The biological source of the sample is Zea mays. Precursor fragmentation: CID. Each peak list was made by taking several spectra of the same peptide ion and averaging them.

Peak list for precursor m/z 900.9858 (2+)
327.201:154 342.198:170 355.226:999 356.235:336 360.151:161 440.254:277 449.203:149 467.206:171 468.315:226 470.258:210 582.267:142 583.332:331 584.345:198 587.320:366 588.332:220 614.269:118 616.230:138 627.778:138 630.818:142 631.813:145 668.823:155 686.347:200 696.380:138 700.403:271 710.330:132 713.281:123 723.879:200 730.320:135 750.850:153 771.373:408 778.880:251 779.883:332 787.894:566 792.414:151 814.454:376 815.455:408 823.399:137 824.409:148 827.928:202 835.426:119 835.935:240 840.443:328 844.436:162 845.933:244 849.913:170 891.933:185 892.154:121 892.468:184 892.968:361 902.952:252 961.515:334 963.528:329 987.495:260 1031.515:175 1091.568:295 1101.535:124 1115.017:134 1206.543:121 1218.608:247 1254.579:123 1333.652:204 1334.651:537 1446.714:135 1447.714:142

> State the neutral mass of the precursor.
1799.957 Da = 2 × (m/z − 1.00728).

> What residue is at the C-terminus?
Lysine, K.

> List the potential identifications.
LLQIDQEFNIFHGVK [99%]

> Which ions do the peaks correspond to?
y4: 440.25
y5: 587.32
y6: 700.40
y7: 814.45
y8: 961.52
y10: 1218.61
y11: 1333.65
y12: 1446.71
y12^2: 723.88
y13^2: 787.89
y14^2: 844.44
b3: 355.23
b4: 468.32
b5: 583.33
b7: 840.44
b8: 987.50
b9: 1101.54
b14^2: 827.93
y13-H2O^2: 778.88
y14-H2O^2: 835.43
y14-NH3^2: 835.94
b7-NH3: 823.40
precursor-NH3^2: 892.47
int. LQID: 470.26
b3 13C: 356.24
b5 13C: 584.35
y5 13C: 588.33
precursor-NH3^2 13C: 892.97
y12 13C: 1447.71

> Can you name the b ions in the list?
b3, b4, b5, b7, b8, b9 and b14.

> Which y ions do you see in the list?
y4, y5, y6, y7, y8, y10, y11, y12, y13 and y14.

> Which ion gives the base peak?
Peak m/z 355.226 -> b3: the first 3 residues (LLQ), charge 1+.